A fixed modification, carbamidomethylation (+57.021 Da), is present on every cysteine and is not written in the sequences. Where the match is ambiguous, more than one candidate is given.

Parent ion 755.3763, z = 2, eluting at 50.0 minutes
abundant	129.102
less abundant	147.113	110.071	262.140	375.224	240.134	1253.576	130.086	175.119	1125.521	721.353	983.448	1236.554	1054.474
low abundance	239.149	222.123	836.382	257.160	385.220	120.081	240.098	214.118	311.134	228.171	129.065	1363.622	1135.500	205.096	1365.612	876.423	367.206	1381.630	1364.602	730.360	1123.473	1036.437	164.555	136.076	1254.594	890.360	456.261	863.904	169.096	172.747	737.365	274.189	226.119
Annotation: y1+ +K (147.113), y2+ +D (262.140), y3+ +L (375.224), y6+ +SCV (721.353), y7+ +D (836.382), y8+ +F (983.448), y9+ +A (1054.474), y10+ +A (1125.521), y11+ +Q (1253.576), y12+ +Q (1381.630), b2+ +KQ (257.160), b3+ +Q (385.220), b4+ +A (456.261), b8+ (876.423), b9+ +C (1036.437), b10+ +V (1135.500), b12+ +LD (1363.622), y1-H2O+ (129.102), y1-NH3+ (130.086), y11-NH3+ (1236.554), y12-NH3+ (1364.602), b2-H2O+ (239.149), b2-NH3+ (240.134), b3-H2O+ (367.206), immonium F (120.081), y12-NH3+ isotope (1365.612)
Call: KQQAAFDSCVLDK
Confidence in the match: 0.90
Elemental formula: C64H104N18O22S; Monoisotopic mass: 1508.7293 Da; Precursor error: +5.8 ppm; Backbone bonds with an ion: 12 of 12; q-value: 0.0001; Protein's organism: Taeniopygia guttata

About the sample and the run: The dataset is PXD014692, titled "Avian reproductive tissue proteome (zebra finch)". Species: Taeniopygia guttata. The study characterises the germline-restricted chromosome (GRC) of the zebra finch and tests whether GRC-linked gene paralogs are translated. Testes from seven males and ovaries from two females were analysed by gel-fractionated shotgun proteomics, searching for peptides specific to GRC-linked versus autosomal paralogs. Experimental condition: run type: fraction series; extract: RIPA buffer protein extract, SDS-PAGE in-gel tryptic digest. The proteins had been digested by trypsin. These are HCD spectra acquired on Q Exactive.